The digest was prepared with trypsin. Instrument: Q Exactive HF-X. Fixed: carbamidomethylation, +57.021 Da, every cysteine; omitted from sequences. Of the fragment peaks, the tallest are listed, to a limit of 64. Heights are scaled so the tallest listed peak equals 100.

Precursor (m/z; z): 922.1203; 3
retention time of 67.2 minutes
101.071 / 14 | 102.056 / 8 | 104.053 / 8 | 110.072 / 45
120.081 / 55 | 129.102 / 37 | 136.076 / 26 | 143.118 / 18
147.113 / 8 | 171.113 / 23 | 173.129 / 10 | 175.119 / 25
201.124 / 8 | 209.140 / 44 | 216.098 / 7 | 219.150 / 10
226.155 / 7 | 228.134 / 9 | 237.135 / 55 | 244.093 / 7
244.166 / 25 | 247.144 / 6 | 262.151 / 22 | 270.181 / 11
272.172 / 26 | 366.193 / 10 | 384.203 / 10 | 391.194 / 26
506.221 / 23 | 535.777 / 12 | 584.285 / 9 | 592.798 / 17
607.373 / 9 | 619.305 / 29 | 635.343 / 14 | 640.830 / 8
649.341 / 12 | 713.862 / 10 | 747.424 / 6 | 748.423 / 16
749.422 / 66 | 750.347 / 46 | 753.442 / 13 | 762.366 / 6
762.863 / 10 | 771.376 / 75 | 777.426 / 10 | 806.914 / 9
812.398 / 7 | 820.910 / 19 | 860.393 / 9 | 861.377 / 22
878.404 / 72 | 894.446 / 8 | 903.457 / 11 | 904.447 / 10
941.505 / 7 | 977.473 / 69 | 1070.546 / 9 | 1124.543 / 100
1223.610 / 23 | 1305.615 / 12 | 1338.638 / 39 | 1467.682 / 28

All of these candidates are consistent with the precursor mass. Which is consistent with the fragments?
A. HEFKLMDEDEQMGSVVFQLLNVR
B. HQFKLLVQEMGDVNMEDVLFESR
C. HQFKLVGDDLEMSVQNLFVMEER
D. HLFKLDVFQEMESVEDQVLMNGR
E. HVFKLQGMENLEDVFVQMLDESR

It's E: HVFKLQGMENLEDVFVQMLDESR. Matched b and y ion counts: 1 for A, 5 for B, 2 for C, 1 for D and 24 for E.

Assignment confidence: 0.99
Fragment assignments:
immonium Q	101.071
immonium E	102.056
immonium M	104.053
immonium H	110.072
immonium F	120.081
y1	175.119
a2	209.140
int(EN-CO)	216.098
int(VF-CO)	219.150
int(NL)	228.134
b2	237.135
int(EN)	244.093
int(VF)	247.144
y2	262.151
b3-H2O	366.193
b3	384.203
y3	391.194
y4	506.221
b9++	535.777
b10-NH3++	584.285
b10++	592.798
b5-H2O	607.373
y5	619.305
b11-NH3++	640.830
b11++	649.341
b12++	713.862
y6	750.347
b6	753.442
b13-H2O++	762.366
b13-NH3++	762.863
b13++	771.376
b14-NH3++	812.398
b14++	820.910
y7-H2O	860.393
y7-NH3	861.377
y7	878.404
b15++	894.446
b8	941.505
y8	977.473
b9	1070.546
y9	1124.543
y10	1223.610
y11	1338.638
y12	1467.682